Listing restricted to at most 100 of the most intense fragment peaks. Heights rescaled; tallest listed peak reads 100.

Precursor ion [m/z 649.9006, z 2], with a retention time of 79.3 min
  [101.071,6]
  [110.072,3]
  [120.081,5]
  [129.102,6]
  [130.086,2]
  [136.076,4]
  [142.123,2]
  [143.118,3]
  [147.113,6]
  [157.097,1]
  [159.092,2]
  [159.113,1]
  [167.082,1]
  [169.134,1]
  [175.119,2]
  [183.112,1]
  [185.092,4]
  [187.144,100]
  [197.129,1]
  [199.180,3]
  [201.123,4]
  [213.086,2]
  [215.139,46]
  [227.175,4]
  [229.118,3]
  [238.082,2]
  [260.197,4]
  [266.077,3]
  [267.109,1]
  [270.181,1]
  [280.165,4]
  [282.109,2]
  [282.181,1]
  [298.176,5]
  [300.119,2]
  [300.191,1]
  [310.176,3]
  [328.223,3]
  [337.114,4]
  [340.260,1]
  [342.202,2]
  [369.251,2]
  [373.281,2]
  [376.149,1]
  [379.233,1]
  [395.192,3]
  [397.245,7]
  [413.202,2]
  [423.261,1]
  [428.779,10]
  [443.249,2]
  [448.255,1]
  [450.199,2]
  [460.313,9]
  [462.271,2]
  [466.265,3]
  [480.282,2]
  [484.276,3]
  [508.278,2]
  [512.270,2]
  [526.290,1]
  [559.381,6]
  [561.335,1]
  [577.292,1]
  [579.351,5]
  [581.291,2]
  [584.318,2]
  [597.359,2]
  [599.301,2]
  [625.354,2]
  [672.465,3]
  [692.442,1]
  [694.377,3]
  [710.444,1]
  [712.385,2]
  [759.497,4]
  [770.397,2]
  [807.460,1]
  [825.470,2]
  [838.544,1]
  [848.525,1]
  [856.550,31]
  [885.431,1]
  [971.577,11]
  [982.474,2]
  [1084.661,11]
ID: TLLDPSIVSILK
Probability correct: 99%
Mods: none; Elemental formula: C60H107N13O18; Theoretical neutral mass: 1297.7857 Da; Cleavages seen: 10 of 11; Taxon: Drosophila melanogaster; Observed mass: 1297.787 Da
Fragment ions: y1-H2O = 129.102; y1-NH3 = 130.086; y1 = 147.113; internal PS-CO = 157.097; internal PS-H2O = 167.082; internal SI-H2O = 183.112; internal PS = 185.092; a2 = 187.144; b2-H2O = 197.129; internal LL-CO = 199.180; internal SI = 201.123; internal DP = 213.086; b2 = 215.139; internal LL = 227.175; internal LD = 229.118; y2 = 260.197; internal PSI-H2O = 280.165; internal DPS-H2O = 282.109; internal SIV-H2O = 282.181; internal PSI = 298.176; internal DPS = 300.119; internal SIV = 300.191; b3 = 328.223; internal LLD = 342.202; y3 = 373.281; internal PSIV = 397.245; internal LDPS = 413.202; y8^2 = 428.779; b4 = 443.249; y4 = 460.313; internal PSIVS = 484.276; y5 = 559.381; internal PSIVSI = 597.359; y6 = 672.465; y7 = 759.497; y8-H2O = 838.544; y8 = 856.550; y9 = 971.577; y10 = 1084.661

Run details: The sample was taken from Drosophila melanogaster. Protease used: trypsin. Fragmentation: HCD; instrument: Q Exactive.